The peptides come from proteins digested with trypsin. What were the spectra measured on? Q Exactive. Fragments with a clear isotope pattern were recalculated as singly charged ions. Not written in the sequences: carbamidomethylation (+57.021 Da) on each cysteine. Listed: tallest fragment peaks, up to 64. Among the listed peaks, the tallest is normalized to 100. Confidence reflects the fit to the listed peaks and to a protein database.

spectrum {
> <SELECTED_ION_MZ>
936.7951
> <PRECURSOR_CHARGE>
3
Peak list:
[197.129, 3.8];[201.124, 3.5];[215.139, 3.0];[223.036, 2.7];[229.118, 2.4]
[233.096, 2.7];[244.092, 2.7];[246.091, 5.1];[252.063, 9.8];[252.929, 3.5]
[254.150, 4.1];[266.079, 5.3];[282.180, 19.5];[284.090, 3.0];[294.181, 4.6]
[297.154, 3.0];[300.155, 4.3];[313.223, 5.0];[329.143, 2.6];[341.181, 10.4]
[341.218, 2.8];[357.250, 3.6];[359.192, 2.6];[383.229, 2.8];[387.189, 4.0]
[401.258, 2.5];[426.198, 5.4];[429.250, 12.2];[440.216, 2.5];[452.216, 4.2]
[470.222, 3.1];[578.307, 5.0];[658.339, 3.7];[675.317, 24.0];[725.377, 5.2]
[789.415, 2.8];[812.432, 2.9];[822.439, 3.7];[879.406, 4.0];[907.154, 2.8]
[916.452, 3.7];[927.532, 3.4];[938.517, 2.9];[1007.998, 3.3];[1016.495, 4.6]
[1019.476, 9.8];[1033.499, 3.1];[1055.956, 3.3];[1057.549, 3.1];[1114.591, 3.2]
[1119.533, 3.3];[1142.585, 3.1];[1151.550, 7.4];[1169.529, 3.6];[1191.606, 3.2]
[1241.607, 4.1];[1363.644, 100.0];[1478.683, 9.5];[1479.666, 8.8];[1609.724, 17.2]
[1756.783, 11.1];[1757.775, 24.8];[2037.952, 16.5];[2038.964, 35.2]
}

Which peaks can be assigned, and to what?
294.181 is y2, 578.307 is y4, 725.377 is y5, 1016.495 is y7, 1363.644 is y10, 1478.683 is y11, 1609.724 is y12, 1756.783 is y13, 2037.952 is y16, 1019.476 is y16 2+, 300.155 is b3, 387.189 is b4, 658.339 is b7, 426.198 is b5-H2O, 359.192 is a4, 197.129 is int(IT-H2O), 201.124 is int(VE-CO), 215.139 is int(IT), 229.118 is int(VE), 282.180 is int(LPA), 383.229 is int(TLPA), 429.250 is int(PAIF), 675.317 is int(PAIFMD), 2038.964 is y16 M+1

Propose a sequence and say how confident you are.
AVESGITLPAIFMDPSYQYFFHFK
Probability: 0.99